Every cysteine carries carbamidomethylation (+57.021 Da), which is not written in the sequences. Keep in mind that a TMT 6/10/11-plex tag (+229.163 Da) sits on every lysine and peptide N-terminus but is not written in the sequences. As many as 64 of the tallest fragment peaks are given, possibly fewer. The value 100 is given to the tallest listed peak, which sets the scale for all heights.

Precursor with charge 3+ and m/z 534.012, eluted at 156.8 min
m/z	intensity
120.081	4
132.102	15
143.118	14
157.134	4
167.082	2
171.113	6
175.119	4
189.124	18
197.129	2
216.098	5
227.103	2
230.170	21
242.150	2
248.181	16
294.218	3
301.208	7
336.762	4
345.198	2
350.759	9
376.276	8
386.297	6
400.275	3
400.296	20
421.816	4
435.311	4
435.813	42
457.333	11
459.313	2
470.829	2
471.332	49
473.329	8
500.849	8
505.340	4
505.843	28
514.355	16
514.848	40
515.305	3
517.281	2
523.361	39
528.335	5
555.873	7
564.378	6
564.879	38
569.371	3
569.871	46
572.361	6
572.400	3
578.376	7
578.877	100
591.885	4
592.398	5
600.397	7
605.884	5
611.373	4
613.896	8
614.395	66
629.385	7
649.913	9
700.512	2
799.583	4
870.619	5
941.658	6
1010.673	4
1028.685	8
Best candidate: KLVAASQAALGL - 0.99
Modified residues: only the fixed ones | Monoisotopic mass: 1599.0125 Da | Bond coverage: 11 of 11 | From protein: Albumin (ALB, P02768) | Measured neutral mass: 1599.014 Da
Fragment matches: 132.102 -> y1, 171.113 -> y2-H2O, 189.124 -> y2, 216.098 -> internal SQ, 230.170 -> cleaved tag, 242.150 -> internal VAA, 294.218 -> b1^2+, 350.759 -> b2^2+, 400.296 -> b3^2+, 435.813 -> b4^2+, 471.332 -> b5^2+, 505.843 -> b6-H2O^2+, 514.848 -> b6^2+, 528.335 -> parent-NH3^3+, 569.871 -> b7-H2O^2+, 578.877 -> b7^2+, 605.884 -> b8-NH3^2+, 614.395 -> b8^2+, 649.913 -> b9^2+, 700.512 -> b2, 799.583 -> b3, 870.619 -> b4, 941.658 -> b5, 1010.673 -> b6-H2O, 1028.685 -> b6

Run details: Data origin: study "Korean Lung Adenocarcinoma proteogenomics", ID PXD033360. The sample is from Homo sapiens. Sample details: material: lung tissue; clinical group: never-smoker lung adenocarcinoma without EGFR or ALK alteration; extract: tryptic peptides, high-pH reversed-phase fraction, global proteome; fraction: 15. The peptides result from digestion with trypsin. Spectra were acquired by HCD fragmentation; the instrument was Q Exactive.